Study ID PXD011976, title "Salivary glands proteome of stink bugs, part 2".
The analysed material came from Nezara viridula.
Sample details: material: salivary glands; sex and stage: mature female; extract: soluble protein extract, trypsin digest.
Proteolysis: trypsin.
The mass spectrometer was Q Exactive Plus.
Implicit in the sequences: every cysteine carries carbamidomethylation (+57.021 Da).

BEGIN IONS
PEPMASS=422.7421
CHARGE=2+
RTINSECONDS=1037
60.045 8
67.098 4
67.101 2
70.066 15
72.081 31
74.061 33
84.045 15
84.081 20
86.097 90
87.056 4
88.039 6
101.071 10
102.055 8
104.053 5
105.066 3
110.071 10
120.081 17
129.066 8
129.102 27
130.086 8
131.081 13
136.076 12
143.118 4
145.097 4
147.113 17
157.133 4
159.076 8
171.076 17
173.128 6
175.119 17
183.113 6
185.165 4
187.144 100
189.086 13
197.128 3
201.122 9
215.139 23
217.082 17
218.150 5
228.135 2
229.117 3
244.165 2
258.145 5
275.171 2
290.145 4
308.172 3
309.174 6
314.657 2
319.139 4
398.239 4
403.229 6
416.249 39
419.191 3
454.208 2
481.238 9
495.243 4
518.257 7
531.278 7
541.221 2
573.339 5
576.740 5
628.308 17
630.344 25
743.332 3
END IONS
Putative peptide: TLVDPTAK
Confidence in the match: secure, 99%
Modified residues: none | Elemental formula: C37H65N9O13 | Mass error: -0.6 ppm | Matched intensity: 60% | Bonds covered: 5 of 7 | Residues the ladder does not order: T1-L2, P5-T6
Labelled peaks:
187.144: a2
86.097: L/I immonium
416.249: y4
74.061: a1
72.081: V immonium
129.102: y1-H2O
630.344: y6
215.139: b2
84.081: K-NH3 immonium
147.113: y1
70.066: P immonium
201.122: y2-NH3
130.086: y1-NH3
531.278: y5
88.039: D immonium
218.150: y2
398.239: y4-H2O
197.128: b2-H2O